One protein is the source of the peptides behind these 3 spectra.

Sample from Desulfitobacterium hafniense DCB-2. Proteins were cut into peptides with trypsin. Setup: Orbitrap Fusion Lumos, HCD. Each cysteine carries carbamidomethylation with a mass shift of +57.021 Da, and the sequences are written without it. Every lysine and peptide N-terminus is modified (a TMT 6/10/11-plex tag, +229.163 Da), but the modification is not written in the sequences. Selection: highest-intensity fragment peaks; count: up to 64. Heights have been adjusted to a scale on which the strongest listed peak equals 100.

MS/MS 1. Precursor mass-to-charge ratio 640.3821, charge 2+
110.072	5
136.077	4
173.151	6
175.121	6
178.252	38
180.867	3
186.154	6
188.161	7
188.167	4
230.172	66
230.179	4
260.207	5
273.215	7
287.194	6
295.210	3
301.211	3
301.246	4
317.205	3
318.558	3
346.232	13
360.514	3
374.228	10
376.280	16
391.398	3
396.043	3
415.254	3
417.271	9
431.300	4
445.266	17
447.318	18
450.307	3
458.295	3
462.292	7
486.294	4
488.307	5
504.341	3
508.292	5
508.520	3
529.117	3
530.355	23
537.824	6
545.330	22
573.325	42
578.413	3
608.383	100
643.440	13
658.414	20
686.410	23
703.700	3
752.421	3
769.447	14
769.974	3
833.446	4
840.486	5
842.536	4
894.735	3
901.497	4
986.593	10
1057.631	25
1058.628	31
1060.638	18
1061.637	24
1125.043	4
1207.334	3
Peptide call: GSAQLM(+15.99)AK (prob. 99%)
Marked peaks: 230.17: tag ion, 287.19: b1, 346.23: a2, 374.23: b2, 376.28: y1, 417.27: a3, 445.27: b3, 447.32: y2, 530.36: y3-64, 545.33: a4, 573.33: b4, 608.38: precursor-64^2, 643.44: y4-64, 658.41: a5, 686.41: b5, 769.45: b6-64, 833.45: b6, 840.49: b7-64, 842.54: y6-64

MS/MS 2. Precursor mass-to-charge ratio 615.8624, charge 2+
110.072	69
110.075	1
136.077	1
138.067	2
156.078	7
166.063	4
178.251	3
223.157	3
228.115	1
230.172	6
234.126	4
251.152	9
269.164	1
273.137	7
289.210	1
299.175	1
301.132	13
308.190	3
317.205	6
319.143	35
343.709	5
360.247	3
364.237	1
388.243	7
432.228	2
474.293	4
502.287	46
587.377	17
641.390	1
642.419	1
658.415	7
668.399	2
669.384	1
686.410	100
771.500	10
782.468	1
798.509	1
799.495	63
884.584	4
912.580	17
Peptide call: SANIALLHY (prob. 99%)
Marked peaks: 110.07: immonium H, 136.08: immonium Y, 223.16: internal LH-28, 230.17: tag ion, 251.15: internal LH, 289.21: a1, 299.18: internal ANI, 301.13: y2-18, 317.21: b1, 319.14: y2, 360.25: a2, 364.24: internal LLH, 388.24: b2, 432.23: y3, 474.29: a3, 502.29: b3, 658.42: a5, 668.40: b5-18, 669.38: b5-17, 686.41: b5, 771.50: a6, 782.47: b6-17, 799.50: b6, 884.58: a7, 912.58: b7

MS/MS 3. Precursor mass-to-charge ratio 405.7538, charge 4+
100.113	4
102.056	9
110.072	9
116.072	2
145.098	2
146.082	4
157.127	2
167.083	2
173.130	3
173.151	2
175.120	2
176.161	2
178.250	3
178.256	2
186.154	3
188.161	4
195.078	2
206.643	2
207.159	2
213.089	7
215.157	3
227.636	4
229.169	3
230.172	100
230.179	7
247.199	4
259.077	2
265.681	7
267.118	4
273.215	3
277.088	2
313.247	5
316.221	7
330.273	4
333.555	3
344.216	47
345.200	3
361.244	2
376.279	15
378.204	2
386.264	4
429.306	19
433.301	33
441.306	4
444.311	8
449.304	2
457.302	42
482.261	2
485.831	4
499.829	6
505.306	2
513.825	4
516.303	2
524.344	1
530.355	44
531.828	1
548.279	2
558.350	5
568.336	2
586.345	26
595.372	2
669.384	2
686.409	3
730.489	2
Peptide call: NIEM(+15.99)KPGK (prob. 99%)
Marked peaks: 102.06: immonium E, 230.17: tag ion, 259.08: internal EM(+15.99)-18, 265.68: y3^2, 277.09: internal EM(+15.99), 316.22: a1, 344.22: b1, 376.28: y1, 429.31: a2, 433.30: y2, 444.31: y4^2, 457.30: b2, 505.31: internal M(+15.99)K, 530.36: y3, 558.35: a3, 568.34: b3-18, 586.35: b3, 669.38: b4-64

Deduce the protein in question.
Large ribosomal subunit protein uL2 (rplB, B8G1W9).

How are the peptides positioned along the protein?
SANIALLHY (88-96), NIEMKPGK (143-150), GSAQLMAK (160-167).

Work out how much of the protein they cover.
Sequence coverage is 9% (25 of 276 residues).